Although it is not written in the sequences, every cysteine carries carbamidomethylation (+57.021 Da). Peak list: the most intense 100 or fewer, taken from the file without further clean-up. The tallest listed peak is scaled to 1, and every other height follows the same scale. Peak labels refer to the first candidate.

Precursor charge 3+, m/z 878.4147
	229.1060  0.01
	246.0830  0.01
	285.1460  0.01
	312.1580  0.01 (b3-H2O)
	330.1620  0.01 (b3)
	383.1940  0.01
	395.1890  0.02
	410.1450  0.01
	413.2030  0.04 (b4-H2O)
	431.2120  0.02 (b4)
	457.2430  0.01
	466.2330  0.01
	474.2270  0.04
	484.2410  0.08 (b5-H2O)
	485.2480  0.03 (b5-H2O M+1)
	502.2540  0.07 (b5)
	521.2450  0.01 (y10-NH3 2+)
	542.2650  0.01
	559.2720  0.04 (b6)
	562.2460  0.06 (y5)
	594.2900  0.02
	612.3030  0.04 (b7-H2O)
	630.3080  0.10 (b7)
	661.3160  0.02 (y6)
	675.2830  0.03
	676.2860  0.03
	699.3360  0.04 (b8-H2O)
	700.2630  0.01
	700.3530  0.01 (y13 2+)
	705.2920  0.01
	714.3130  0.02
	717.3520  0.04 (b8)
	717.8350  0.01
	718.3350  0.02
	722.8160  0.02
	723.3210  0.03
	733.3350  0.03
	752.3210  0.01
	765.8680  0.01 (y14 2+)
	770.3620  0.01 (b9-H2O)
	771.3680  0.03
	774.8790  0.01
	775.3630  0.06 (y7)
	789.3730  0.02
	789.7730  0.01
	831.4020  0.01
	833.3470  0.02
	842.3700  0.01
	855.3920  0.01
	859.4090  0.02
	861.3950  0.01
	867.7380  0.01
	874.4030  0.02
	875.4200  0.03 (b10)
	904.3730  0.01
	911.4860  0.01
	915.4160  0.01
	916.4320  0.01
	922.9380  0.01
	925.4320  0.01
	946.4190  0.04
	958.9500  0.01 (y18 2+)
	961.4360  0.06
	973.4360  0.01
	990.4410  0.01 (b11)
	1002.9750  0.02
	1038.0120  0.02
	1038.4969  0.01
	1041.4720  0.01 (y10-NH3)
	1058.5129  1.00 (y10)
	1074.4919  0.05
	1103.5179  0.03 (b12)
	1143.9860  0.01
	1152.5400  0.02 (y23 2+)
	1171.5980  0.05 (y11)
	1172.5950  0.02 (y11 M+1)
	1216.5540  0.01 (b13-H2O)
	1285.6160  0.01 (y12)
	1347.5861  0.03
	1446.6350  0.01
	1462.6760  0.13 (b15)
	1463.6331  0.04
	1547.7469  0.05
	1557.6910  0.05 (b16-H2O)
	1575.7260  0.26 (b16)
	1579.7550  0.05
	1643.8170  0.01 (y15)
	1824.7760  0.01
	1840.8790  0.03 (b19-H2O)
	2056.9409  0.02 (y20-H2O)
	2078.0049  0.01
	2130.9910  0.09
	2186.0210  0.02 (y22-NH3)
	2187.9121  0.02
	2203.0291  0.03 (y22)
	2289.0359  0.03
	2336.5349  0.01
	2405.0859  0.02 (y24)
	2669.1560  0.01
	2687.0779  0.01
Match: DLTTAGASASDIMNNIPSVNVDQDGK
P(correct): 99%
PTMs: none | Explained intensity: 68% | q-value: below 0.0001 | Neutral mass: 2632.222 Da | Residues the ladder does not order: D1-L2, A9-S10, P17-V19, D22-K26

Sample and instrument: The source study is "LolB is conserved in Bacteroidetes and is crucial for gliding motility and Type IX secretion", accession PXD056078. The sample is from Flavobacterium johnsoniae. The digest was prepared with trypsin. MS used: timsTOF Pro.